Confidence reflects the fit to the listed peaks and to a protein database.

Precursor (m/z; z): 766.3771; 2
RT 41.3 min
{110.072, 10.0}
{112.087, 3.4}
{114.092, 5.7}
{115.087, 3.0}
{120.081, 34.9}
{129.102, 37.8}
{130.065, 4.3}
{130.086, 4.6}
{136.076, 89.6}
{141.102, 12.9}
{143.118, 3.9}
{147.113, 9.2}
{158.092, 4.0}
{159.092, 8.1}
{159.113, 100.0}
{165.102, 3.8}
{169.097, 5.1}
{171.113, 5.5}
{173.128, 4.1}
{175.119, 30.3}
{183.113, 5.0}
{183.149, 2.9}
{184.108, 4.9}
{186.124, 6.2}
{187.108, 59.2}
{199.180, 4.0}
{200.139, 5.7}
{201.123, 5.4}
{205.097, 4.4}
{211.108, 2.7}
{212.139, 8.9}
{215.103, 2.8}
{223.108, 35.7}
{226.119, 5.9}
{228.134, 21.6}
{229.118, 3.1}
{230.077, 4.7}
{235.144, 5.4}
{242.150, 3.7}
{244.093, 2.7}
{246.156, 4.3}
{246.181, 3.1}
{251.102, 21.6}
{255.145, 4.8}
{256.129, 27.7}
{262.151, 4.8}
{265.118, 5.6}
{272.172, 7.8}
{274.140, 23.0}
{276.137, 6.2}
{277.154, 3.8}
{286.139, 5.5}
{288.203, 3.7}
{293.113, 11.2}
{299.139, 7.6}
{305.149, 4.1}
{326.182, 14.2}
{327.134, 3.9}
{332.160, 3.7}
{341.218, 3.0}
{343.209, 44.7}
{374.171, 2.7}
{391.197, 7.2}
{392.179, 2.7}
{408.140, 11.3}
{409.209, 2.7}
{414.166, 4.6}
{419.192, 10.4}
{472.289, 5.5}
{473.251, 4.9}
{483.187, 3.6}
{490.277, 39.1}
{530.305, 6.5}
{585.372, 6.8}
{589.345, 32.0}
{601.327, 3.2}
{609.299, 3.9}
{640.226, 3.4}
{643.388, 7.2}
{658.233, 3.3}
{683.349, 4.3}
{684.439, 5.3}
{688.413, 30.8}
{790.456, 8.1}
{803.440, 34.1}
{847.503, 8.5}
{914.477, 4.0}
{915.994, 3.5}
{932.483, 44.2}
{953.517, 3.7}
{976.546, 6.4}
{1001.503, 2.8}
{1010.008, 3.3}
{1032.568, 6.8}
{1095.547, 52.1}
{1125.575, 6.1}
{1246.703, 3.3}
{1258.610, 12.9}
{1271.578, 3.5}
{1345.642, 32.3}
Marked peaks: y1 175.12 | y2 246.16 | y3 343.21 | y4 490.28 | y5 589.35 | y6 688.41 | y7 803.44 | y8 932.48 | y9 1095.55 | y10 1258.61 | y11 1345.64 | b2 187.11 | b3 274.14 | y1-NH3 158.09 | y3-NH3 326.18 | y4-NH3 473.25 | y8-H2O 914.48 | b2-H2O 169.10 | b3-H2O 256.13 | b4-H2O 419.19 | a2 159.11 | int(DV) 215.10 | int(SY-CO) 223.11 | int(SY) 251.10 | int(YE-CO) 265.12 | int(YE) 293.11 | int(YY-CO) 299.14 | int(YY) 327.13 | int(YED) 408.14 | int(SYY) 414.17 | imm R-NH3 112.09 | imm F 120.08 | imm Y 136.08
Leading candidate: SVSYYEDVVFPAR
ID confidence: firm
Elemental formula: C71H102N16O22 | Calculated monoisotopic mass: 1530.7355 Da | Mass error: +2.7 ppm | Bonds covered: 11 of 12 | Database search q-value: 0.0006 | From protein: Glutamate--tRNA ligase (gltX, A3DD54) | Location: 17-29 | Organism: Acetivibrio thermocellus | Observed mass: 1530.740 Da

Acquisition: enzyme=trypsin. MS instrument: Q Exactive | fragmentation: HCD.